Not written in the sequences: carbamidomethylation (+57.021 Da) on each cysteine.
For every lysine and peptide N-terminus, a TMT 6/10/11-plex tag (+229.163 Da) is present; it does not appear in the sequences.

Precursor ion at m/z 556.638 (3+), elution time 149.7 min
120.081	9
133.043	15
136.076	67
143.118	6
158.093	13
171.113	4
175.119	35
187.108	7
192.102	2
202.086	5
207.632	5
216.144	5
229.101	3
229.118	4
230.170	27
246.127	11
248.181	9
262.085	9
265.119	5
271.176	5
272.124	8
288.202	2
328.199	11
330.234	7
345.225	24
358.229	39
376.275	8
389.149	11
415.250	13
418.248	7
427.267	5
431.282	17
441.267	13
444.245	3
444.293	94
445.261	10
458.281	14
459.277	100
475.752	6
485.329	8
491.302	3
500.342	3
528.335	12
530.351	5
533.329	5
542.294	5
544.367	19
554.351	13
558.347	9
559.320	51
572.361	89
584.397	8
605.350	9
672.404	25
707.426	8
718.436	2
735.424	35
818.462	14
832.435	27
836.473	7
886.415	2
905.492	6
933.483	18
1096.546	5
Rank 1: QTLYTCLDVGLR (99%)
Formula: C70[13C]4H123N18[15N]O22S; Matched intensity: 82%; Backbone bonds with an ion: 11 of 11; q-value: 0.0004
Annotated peaks: y1 (175.119), y2 (288.202), y3 (345.225), y4 (444.293), y5 (559.320), y6 (672.404), y7 (832.435), y8 (933.483), y9 (1096.546), b1 (358.229), b2 (459.277), b3 (572.361), b4 (735.424), b5 (836.473), y1-NH3 (158.093), y2-NH3 (271.176), y3-NH3 (328.199), y4-NH3 (427.267), y5-NH3 (542.294), b2-H2O (441.267), b3-H2O (554.351), b5-H2O (818.462), a1 (330.234), a2 (431.282), a3 (544.367), a4 (707.426), internal GL-CO (143.118), internal GL (171.113), internal LD (229.118), internal TC (262.085), internal YT (265.119), internal DVG (272.124), internal CLD (389.149), immonium C(cam) (133.043), immonium Y (136.076), whole tag (230.170)

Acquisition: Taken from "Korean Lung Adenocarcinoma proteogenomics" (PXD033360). Derived from Homo sapiens. Sample conditions: material: lung tissue; clinical group: never-smoker lung adenocarcinoma without EGFR or ALK alteration; extract: tryptic peptides, high-pH reversed-phase fraction, global proteome; fraction: 3. The digest was prepared with trypsin. Instrument = Q Exactive; fragmentation = HCD.